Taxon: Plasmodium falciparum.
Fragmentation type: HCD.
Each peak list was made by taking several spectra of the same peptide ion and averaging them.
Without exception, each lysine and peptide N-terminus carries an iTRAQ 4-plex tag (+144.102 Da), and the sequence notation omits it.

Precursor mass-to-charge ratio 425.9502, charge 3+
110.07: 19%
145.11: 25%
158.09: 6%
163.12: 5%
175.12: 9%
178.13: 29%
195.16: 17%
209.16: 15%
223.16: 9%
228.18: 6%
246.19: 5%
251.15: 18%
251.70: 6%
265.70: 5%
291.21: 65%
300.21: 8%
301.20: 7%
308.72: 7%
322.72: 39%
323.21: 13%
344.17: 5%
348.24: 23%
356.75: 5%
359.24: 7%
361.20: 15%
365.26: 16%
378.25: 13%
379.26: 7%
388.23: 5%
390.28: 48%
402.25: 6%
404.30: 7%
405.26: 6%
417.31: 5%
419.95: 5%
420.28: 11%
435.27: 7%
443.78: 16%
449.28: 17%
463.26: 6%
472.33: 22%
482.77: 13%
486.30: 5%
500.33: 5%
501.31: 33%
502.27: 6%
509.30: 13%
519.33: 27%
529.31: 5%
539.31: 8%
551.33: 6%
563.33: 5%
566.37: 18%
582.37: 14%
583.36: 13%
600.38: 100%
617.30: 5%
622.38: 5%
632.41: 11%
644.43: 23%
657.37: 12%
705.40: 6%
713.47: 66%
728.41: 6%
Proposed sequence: KINIEVK (prob. 0.99)
Mods: only the fixed ones
Chemical formula: C50[13C]9H106N13[15N]3O14
Explained intensity: 35%
Backbone bonds with an ion: 6 of 6
What each peak is: {"145.11": "whole tag", "209.16": "b1^2+", "265.70": "b2^2+", "291.21": "y1", "322.72": "b3^2+", "379.26": "b4^2+", "390.28": "y2", "417.31": "b1", "419.95": "precursor-H2O^3+", "420.28": "precursor-NH3^3+", "435.27": "b5-NH3^2+", "443.78": "b5^2+", "501.31": "y3-H2O", "519.33": "y3", "632.41": "y4", "644.43": "b3"}